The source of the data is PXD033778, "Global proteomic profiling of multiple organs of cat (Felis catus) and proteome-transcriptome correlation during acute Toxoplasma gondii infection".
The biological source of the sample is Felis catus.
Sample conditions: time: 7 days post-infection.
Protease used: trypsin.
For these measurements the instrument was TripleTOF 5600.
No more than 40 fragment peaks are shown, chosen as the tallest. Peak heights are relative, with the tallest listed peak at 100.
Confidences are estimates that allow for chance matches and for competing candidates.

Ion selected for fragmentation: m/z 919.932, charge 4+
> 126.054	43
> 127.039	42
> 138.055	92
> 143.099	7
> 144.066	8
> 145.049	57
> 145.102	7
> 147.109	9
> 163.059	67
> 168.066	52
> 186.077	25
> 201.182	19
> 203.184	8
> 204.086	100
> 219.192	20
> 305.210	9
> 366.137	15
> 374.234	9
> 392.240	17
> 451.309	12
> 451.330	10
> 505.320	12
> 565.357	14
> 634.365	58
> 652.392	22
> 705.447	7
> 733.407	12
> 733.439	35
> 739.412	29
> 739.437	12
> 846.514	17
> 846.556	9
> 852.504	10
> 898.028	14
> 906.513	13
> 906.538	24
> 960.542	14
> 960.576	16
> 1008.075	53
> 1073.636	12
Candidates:
- [+304.2054]-SLEVLN[+1864.6342]LSSNK[+304.2054] (prob. 0.90)
Mods: an iTRAQ 8-plex tag on the N-terminus, an N-glycan of composition HexNAc2Hex9 on N6 and an iTRAQ 8-plex tag on K11 | Molecular formula: C135[13C]14H254N22[15N]2O80 | Cleavages seen: 10 of 10 | Neutral mass: 3675.699 Da
Labelled peaks: {"y1": 451.309, "y2": 565.357, "y3": 652.392, "y4": 739.437, "y5": 852.504, "b1": 392.240, "b2": 505.320, "b3": 634.365, "b4": 733.439, "b5": 846.514, "b6": 960.576, "b7": 1073.636, "oxonium HexNAc fragment": 138.055, "oxonium HexNAc fragment": 144.066, "oxonium HexNAc-2H2O": 168.066, "oxonium HexNAc-H2O": 186.077, "oxonium HexNAc": 204.086, "oxonium HexHexNAc": 366.137, "Y0²⁺": 906.538, "Y1²⁺": 1008.075, "intact tag": 305.210}